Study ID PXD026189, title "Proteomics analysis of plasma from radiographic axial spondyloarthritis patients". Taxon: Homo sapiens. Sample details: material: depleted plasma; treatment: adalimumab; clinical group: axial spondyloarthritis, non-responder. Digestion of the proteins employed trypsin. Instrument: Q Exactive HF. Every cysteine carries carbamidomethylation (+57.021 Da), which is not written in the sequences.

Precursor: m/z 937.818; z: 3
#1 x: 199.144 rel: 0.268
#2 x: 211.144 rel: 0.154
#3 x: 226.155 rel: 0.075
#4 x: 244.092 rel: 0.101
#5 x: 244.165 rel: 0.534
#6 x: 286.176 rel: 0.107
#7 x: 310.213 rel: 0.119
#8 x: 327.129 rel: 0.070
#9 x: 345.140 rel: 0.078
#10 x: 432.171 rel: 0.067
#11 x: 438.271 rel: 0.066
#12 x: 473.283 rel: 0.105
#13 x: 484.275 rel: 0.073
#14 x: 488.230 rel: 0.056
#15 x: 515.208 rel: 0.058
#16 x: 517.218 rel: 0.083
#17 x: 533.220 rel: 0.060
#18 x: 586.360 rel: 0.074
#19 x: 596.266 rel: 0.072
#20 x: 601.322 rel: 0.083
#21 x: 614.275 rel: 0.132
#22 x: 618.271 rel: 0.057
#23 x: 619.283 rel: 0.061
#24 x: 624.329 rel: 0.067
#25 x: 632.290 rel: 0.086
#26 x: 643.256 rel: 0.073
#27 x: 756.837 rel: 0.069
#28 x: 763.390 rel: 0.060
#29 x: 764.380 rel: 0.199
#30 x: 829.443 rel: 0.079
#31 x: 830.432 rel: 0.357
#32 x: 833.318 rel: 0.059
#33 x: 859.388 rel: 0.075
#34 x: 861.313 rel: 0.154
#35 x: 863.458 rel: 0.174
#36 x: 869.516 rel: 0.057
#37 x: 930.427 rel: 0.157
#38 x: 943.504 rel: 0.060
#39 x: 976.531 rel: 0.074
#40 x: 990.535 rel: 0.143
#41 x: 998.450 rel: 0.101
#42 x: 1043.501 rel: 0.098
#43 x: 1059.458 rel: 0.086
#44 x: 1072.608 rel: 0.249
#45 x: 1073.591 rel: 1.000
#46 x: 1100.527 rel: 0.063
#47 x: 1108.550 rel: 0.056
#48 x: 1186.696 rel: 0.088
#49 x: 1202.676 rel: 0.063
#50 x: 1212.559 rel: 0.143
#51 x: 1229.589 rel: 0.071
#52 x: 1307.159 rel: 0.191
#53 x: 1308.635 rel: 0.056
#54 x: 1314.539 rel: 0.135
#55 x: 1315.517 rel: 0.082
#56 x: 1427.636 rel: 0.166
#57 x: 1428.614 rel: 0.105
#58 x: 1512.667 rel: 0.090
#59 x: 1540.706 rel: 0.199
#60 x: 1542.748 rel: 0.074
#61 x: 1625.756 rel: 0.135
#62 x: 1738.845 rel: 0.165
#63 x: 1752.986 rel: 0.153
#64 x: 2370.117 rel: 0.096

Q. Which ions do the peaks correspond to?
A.
y2: 244.165
y4: 488.230
y5: 601.322
y6: 764.380
y7: 863.458
y8: 976.531
y9: 1073.591
y15: 1752.986
y22(2+): 1307.159
b2: 199.144
b3: 286.176
b9: 1059.458
b13: 1512.667
b13(2+): 756.837
b14: 1625.756
b15: 1738.845
y2-H2O: 226.155
internal PL: 211.144
internal EN: 244.092
internal PLV: 310.213
internal PLVYI: 586.360

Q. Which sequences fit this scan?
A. VVSMDENFHPLNELIPLVYIQ[+0.9840]DPK [good, 95%]

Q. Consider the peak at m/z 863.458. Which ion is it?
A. The signal at m/z 863.458 corresponds to y7, namely the last 7 residues (VYIQDPK), charge 1+.

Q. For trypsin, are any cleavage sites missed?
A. It has none.

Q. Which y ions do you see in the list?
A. y2, y4, y5, y6, y7, y8, y9, y15 and y22.